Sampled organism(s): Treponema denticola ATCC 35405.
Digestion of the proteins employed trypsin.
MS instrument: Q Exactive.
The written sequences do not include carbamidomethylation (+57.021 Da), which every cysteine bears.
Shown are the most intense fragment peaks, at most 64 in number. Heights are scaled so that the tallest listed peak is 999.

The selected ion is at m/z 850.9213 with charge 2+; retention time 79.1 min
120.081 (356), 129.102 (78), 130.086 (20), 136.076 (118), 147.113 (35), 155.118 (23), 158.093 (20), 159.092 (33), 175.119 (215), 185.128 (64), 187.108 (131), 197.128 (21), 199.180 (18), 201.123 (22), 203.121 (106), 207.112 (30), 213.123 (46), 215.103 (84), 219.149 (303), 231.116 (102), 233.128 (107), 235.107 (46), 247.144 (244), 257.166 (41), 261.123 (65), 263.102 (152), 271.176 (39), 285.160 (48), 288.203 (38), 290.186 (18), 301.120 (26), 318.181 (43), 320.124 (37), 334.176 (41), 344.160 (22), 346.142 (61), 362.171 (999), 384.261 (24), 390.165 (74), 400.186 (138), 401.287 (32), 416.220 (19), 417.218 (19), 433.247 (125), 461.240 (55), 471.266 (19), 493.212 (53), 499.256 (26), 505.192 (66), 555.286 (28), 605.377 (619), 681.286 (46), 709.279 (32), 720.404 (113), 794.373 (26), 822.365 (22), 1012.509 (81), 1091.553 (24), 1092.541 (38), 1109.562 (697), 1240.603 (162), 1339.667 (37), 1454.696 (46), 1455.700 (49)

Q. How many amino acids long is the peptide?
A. Number of residues: 14.

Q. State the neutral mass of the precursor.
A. The m/z less the proton mass (1.00728), all multiplied by 2, is 1699.828 Da.

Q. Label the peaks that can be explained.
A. 120.081 [imm F]; 136.076 [imm Y]; 158.093 [y1-NH3]; 175.119 [y1]; 187.108 [internal DV-CO]; 203.121 [internal VM-CO]; 215.103 [internal DV]; 219.149 [a2]; 231.116 [internal VM]; 233.128 [internal PY-CO]; 235.107 [internal FD-CO]; 247.144 [b2]; 261.123 [internal PY]; 263.102 [internal FD]; 271.176 [y2-NH3]; 288.203 [y2]; 318.181 [internal GFL]; 320.124 [internal DGF]; 334.176 [a3]; 344.160 [b3-H2O]; 346.142 [internal DVM]; 362.171 [b3]; 384.261 [y3-NH3]; 390.165 [internal PYE]; 401.287 [y3]; 416.220 [y7-H2O++]; 433.247 [a4]; 461.240 [b4]; 493.212 [internal FDVM]; 505.192 [internal PYED]; 555.286 [y9++]; 605.377 [y5]; 709.279 [internal PYEDGF]; 720.404 [y6]; 1012.509 [y8]; 1091.553 [y9-H2O]; 1092.541 [y9-NH3]; 1109.562 [y9]; 1240.603 [y10]; 1339.667 [y11]; 1454.696 [y12]; 1455.700 [y12 13C]

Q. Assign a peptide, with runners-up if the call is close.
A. VFDVMPYEDGFLLR
ID confidence: 0.99

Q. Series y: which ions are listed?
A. y1, y2, y3, y5, y6, y8, y9, y10, y11 and y12.

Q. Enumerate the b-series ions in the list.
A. b2, b3 and b4.